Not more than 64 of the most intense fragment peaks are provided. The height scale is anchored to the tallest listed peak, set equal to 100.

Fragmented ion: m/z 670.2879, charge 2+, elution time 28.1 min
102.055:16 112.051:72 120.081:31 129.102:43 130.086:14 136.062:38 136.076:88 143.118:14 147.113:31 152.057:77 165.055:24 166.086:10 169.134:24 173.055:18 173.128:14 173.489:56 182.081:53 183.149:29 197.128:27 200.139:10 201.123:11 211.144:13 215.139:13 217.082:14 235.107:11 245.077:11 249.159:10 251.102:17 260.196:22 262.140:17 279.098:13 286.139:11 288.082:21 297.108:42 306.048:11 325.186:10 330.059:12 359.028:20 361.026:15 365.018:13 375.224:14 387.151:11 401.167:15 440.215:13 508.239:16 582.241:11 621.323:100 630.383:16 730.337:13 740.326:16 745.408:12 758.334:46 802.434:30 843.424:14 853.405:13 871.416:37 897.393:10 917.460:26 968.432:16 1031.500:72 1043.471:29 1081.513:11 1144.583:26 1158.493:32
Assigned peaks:
  182.081 y1
  297.108 y2
  582.241 y5
  508.239 b4
  758.334 b6
  871.416 b7
  1043.471 b9
  1158.493 b10
  279.098 y2-H2O
  740.326 b6-H2O
  853.405 b7-H2O
  730.337 a6
  843.424 a7
  286.139 int(LGD)
  288.082 int(GDD)
  401.167 int(LGDD)
  136.076 Y immonium
Peptide: KTYDSYLGDDY [high, 99%]
Mods: none
Theoretical neutral mass: 1338.5616 Da
Precursor error: -0.2 ppm
Bond coverage: 5 of 10
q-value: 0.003
Residues whose order the peaks leave open: K1-D4, S5-Y6, G8-D9

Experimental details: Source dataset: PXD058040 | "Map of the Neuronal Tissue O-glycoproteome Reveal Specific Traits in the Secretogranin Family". Sample from Homo sapiens. The sample: strain: SH-SY5Y; material: conditioned culture medium (secretome); genotype: wild type; medium: serum-free RPMI. Proteins were proteolysed with trypsin. The instrument was Orbitrap Fusion, and the fragmentation method was HCD.